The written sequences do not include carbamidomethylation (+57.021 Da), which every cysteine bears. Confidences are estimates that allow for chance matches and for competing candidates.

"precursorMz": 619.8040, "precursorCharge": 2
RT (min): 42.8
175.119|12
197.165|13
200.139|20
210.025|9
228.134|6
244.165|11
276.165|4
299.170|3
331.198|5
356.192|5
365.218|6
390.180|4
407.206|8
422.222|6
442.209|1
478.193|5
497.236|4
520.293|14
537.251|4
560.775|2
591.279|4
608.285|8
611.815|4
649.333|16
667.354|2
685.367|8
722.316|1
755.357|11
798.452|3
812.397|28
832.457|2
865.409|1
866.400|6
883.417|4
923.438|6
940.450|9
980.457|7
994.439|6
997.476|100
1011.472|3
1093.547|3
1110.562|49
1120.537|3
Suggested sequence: NLQQFADSTSK
Certainty: 99%
Modified residues: none | Monoisotopic mass: 1237.5939 Da | Intensity explained: 20% | Bond coverage: 6 of 10 | Neutral mass: 1237.593 Da | Specificity: one end was not made by the enzyme
Interpreted peaks:
175.119|12 ?
197.165|13 ?
200.139|20 a(2)
210.025|9 ?
228.134|6 b(2)
244.165|11 ?
276.165|4 ?
299.170|3 ?
331.198|5 ?
356.192|5 b(3)
365.218|6 ?
390.180|4 ?
407.206|8 ?
422.222|6 y(4)
442.209|1 y(8)^2
478.193|5 ?
497.236|4 y(9)-H2O^2
520.293|14 ?
537.251|4 y(5)
560.775|2 ?
591.279|4 ?
608.285|8 y(6)
611.815|4 ?
649.333|16 ?
667.354|2 ?
685.367|8 ?
722.316|1 ?
755.357|11 y(7)
798.452|3 ?
812.397|28 ?
832.457|2 ?
865.409|1 y(8)-H2O
866.400|6 y(8)-NH3
883.417|4 y(8)
923.438|6 ?
940.450|9 ?
980.457|7 ?
994.439|6 y(9)-NH3
997.476|100 ?
1011.472|3 y(9)
1093.547|3 ?
1110.562|49 ?
1120.537|3 ?

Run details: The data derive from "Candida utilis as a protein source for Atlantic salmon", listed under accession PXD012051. Sample species: Salmo salar. Recorded for this sample: material: blood plasma. The enzyme used for digestion was trypsin. Data acquired on Q Exactive.